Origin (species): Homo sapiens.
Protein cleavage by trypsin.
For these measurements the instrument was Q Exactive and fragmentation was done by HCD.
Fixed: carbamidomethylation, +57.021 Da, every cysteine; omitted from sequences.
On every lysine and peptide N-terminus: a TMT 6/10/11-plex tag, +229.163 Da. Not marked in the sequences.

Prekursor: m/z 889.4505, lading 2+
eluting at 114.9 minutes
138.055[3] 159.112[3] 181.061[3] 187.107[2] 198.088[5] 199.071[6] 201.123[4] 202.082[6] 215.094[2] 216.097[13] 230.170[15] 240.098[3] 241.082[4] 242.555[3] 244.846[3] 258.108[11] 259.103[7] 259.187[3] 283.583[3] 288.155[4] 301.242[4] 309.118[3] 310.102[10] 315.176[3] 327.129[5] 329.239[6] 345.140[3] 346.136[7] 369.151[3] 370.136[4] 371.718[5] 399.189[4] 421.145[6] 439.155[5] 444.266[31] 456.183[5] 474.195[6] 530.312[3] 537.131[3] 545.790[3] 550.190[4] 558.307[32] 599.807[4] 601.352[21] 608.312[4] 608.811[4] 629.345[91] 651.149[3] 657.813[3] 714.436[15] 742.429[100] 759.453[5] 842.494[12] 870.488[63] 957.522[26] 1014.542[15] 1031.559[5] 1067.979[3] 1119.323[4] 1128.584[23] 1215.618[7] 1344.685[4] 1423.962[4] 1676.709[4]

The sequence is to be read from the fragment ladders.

The uncharged mass of the precursor at m/z 889.4505 (2+) is 1776.886 Da.

The b ladder begins at 1.007 (a proton) and is read from the N-terminus:
b1 329.239: +328.232 = V with the terminal +229.16
b2 444.266: +115.027 = D
b3 558.307: +114.041 = N
b4 629.345: +71.038 = A
b5 742.429: +113.084 = L/I
b6 870.488: +128.059 = Q
b7 957.522: +87.034 = S
b8 1014.542: +57.020 = G
b9 1128.584: +114.042 = N
b10 1215.618: +87.034 = S
From the final b ion to the whole peptide (MH+ minus water): 544.27 = residues left unassigned

So far the sequence reads VDNALQSGNS<gap 544.27>, with masses in place of the unread parts. I and L are not distinguished.

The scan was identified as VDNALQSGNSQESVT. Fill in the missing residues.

544.27: QESVT, 544.249 by calculation
The whole peptide comes to 1776.869 Da, against 1776.886 measured.

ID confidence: fairly confident
Assignments: 329.239: b1, 444.266: b2, 558.307: b3, 629.345: b4, 742.429: b5, 870.488: b6, 957.522: b7, 1014.542: b8, 1128.584: b9, 1215.618: b10, 201.123: y2-H2O, 288.155: y3-H2O, 301.242: a1, 530.312: a3, 601.352: a4, 714.436: a5, 842.494: a6, 159.112: internal SV-CO, 187.107: internal SV, 198.088: internal QS-H2O, 202.082: internal NS, 216.097: internal QS, 240.098: internal QE-H2O, 258.108: internal QE, 259.103: internal SGN, 327.129: internal SQE-H2O, 345.140: internal SQE, 346.136: internal SGNS, 230.170: cleaved tag